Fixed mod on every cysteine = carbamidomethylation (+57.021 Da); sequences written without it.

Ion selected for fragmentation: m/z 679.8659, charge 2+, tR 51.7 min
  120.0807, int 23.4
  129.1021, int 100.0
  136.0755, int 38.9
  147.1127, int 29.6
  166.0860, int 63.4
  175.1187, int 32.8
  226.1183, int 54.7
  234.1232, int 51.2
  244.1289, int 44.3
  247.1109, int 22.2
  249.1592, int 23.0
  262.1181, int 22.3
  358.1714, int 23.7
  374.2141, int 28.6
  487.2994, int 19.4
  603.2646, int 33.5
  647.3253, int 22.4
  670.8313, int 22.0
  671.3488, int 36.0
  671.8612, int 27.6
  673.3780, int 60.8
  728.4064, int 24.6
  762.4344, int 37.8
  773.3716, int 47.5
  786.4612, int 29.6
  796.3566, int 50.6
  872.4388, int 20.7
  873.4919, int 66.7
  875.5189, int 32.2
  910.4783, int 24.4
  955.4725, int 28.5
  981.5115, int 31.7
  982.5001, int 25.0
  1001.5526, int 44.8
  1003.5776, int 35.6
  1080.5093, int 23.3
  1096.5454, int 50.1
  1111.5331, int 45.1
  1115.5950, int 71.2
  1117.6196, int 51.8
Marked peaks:
* 175.1187 = y(1)
* 226.1183 = b(2)-H2O
* 244.1289 = b(2)
* 358.1714 = b(3)
* 374.2141 = y(3)
* 487.2994 = y(4)
* 671.3488 = p-NH3++
* 673.3780 = y(5)
* 786.4612 = y(6)
* 873.4919 = y(7)
* 1001.5526 = y(8)
* 1115.5950 = y(9)
Candidate sequences:
#1 DKNQSIWIAQR | almost certain
Chemical formula: C59H95N19O18
Theoretical neutral mass: 1357.7102 Da
Matched intensity: 34%
Bonds covered: 8 of 10
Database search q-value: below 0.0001
Measured neutral mass: 1357.717 Da

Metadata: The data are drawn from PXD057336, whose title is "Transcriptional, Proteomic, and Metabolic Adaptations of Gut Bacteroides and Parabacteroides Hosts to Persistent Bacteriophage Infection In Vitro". Proteins were subjected to digestion with trypsin. The fragmentation method was HCD, and the measurements were made on Orbitrap Exploris 480.